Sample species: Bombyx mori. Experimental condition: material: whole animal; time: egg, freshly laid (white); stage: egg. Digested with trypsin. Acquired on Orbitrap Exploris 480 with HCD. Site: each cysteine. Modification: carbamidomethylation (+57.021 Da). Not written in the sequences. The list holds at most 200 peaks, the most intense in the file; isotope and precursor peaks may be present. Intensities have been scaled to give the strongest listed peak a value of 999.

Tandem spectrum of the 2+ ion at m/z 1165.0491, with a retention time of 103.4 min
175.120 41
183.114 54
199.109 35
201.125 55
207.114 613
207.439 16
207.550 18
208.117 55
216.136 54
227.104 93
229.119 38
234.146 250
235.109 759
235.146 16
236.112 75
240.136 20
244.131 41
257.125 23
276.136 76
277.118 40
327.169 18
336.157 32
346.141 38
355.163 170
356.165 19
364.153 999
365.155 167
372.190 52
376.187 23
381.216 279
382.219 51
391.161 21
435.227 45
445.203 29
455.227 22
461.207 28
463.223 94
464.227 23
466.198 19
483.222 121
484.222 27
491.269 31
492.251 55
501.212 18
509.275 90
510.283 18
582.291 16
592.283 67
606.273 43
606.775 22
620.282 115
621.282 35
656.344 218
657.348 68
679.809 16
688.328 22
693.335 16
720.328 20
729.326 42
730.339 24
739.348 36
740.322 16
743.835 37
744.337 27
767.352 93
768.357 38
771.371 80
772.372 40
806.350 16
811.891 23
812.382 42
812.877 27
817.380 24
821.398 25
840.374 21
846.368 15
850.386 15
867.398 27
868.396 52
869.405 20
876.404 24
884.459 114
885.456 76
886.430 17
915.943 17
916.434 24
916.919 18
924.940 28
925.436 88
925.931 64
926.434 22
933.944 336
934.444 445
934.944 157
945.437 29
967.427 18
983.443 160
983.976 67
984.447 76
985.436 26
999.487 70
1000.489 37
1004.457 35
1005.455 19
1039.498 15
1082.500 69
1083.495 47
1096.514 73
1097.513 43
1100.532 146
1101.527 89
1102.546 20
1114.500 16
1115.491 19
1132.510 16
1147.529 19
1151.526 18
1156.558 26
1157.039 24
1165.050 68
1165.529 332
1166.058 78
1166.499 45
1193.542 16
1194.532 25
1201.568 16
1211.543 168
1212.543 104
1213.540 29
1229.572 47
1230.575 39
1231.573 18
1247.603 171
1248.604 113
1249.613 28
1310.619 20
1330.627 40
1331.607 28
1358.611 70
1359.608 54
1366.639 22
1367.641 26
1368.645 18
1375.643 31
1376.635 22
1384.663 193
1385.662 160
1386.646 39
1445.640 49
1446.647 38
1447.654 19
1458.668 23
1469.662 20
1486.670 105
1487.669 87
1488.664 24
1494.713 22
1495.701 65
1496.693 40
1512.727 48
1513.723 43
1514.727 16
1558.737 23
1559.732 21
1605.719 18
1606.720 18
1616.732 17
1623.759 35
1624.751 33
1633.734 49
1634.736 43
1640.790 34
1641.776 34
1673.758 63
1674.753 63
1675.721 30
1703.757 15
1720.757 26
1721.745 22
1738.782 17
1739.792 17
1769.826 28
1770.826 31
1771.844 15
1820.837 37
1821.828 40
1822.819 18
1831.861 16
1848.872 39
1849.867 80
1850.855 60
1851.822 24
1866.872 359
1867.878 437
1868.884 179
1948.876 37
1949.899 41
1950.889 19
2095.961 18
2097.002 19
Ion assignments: 199.109 internal PE-CO; 201.125 internal EV-CO; 207.114 a2; 208.117 a2+i; 216.136 y2-H2O; 227.104 internal PE; 229.119 internal EV; 234.146 y2; 235.109 b2; 236.112 b2+i; 257.125 internal QQ; 276.136 internal FQ; 277.118 internal FE; 336.157 a3; 346.141 b3-H2O; 355.163 internal PEQ; 356.165 internal PEQ+i; 364.153 b3; 365.155 b3+i; 376.187 internal FEV; 381.216 y3; 382.219 y3+i; 391.161 internal DFQ; 435.227 a4; 463.223 b4; 464.227 b4+i; 483.222 internal PEQQ; 484.222 internal PEQQ+i; 491.269 y4-H2O; 492.251 y4-NH3; 501.212 internal HFTD; 509.275 y4; 510.283 y4+i; 620.282 internal PEQQH; 621.282 internal PEQQH+i; 656.344 y5; 657.348 y5+i; 767.352 internal PEQQHF; 768.357 internal PEQQHF+i; 771.371 y6; 772.372 y6+i; 811.891 y13-H2O²⁺; 812.382 y13-NH3²⁺; 812.877 y13-NH3²⁺+i; 817.380 b7; 876.404 y14-H2O²⁺; 884.459 y7; 885.456 y7+i; 924.940 y15-H2O²⁺; 925.436 y15-NH3²⁺; 925.931 y15-NH3²⁺+i; 926.434 y15-NH3²⁺+2i; 933.944 y15²⁺; 934.444 y15²⁺+i; 934.944 y15²⁺+2i; 945.437 b8; 999.487 y8; 1000.489 y8+i; 1082.500 b9; 1083.495 b9+i; 1100.532 y9; 1101.527 y9+i; 1165.050 parent²⁺; 1201.568 a10; 1229.572 b10; 1230.575 b10+i; 1231.573 b10+2i; 1247.603 y10; 1248.604 y10+i; 1249.613 y10+2i; 1330.627 b11; 1367.641 y11-NH3; 1368.645 y11-NH3+i; 1384.663 y11; 1385.662 y11+i; 1445.640 b12; 1446.647 b12+i; 1447.654 b12+2i; 1494.713 y12-H2O; 1495.701 y12-NH3; 1496.693 y12-NH3+i; 1512.727 y12; 1513.723 y12+i; 1514.727 y12+2i; 1558.737 b13; 1559.732 b13+i; 1623.759 y13-NH3; 1624.751 y13-NH3+i; 1640.790 y13; 1673.758 b14; 1674.753 b14+i; 1769.826 y14; 1770.826 y14+i; 1771.844 y14+2i; 1820.837 b15; 1821.828 b15+i; 1822.819 b15+2i; 1848.872 y15-H2O; 1849.867 y15-NH3; 1850.855 y15-NH3+i; 1866.872 y15; 1867.878 y15+i; 1868.884 y15+2i; 1948.876 b16; 2095.961 b17
Proposed peptide: SFEVPEQQHFTDLDFQFSK [99%]
Molecular formula: C107H149N25O34
Backbone bonds with an ion: 16 of 18
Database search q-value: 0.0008
Organism: Bombyx mori
Termini: one end was not made by the enzyme
Residues the ladder does not order: S1-F2, S18-K19